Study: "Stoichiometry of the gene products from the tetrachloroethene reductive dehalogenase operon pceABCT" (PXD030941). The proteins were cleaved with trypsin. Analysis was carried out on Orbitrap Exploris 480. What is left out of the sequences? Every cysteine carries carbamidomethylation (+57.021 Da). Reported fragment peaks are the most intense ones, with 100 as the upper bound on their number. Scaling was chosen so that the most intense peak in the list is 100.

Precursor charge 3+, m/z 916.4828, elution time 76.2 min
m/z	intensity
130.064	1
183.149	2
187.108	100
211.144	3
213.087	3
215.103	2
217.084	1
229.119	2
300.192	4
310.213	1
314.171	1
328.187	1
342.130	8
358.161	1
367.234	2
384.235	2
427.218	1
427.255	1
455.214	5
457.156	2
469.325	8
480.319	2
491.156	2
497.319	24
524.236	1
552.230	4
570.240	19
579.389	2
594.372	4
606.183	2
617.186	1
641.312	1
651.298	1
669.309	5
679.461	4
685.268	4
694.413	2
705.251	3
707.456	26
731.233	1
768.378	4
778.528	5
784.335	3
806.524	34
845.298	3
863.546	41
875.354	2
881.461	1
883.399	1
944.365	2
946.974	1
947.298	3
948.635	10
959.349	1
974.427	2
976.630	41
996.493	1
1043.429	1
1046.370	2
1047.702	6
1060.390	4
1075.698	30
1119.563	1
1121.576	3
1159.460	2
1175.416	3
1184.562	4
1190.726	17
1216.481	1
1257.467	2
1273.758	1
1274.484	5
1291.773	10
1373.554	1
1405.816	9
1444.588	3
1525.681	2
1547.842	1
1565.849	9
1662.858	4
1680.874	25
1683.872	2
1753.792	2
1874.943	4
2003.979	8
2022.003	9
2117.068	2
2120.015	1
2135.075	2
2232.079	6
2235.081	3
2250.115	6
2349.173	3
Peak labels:
- 187.108: y2 +PA
- 300.192: y3 +I
- 384.235: b3 +RLN
- 497.319: b4 +I
- 594.372: b5 +P
- 707.456: b6 +I
- 806.524: b7 +V
- 863.546: b8 +G
- 976.630: b9 +I
- 1075.698: b10 +V
- 1190.726: b11 +D
- 1291.773: b12 +T
- 1405.816: b13 +N
- 1565.849: b14 +C
- 1680.874: b15 +D
- 946.974: b17^2+ +PD
- 2022.003: b18 +E
- 2135.075: b19 +I
- 2250.115: b20 +D
- 2349.173: b21 +V
- 1753.792: y16-H2O
- 1273.758: b12-H2O
- 694.413: b13-H2O^2+
- 1547.842: b14-H2O
- 1662.858: b15-H2O
- 1874.943: b17-H2O
- 2003.979: b18-H2O
- 2117.068: b19-H2O
- 2232.079: b20-H2O
- 469.325: a4
- 679.461: a6
- 778.528: a7
- 948.635: a9
- 1047.702: a10
- 183.149: internal-IP-CO
- 211.144: internal-IP
- 213.087: internal-DP
- 215.103: internal-VD
- 217.084: internal-DT
- 229.119: internal-ID
- 310.213: internal-PIV
- 314.171: internal-DVV
- 328.187: internal-IVD
- 342.130: internal-PDE
- 358.161: internal-DEI
- 367.234: internal-PIVG
- 427.255: internal-IDVV
- 455.214: internal-PDEI
- 457.156: internal-DPDE
- 480.319: internal-PIVGI
- 491.156: internal-DTNC
- 570.240: internal-PDEID
- 579.389: internal-PIVGIV
- 669.309: internal-PDEIDV
Rank 1: RLNIPIVGIVDTNCDPDEIDVVIPA
Match probability: 0.99
Chemical formula: C120H199N31O40S
Monoisotopic mass: 2746.4211 Da
Precursor mass error: +2.0 ppm
Explained intensity: 86%
Bonds covered: 20 of 24
Neutral mass: 2746.427 Da
Stretches of unproven order: R1-N3, P16-D17, P24-A25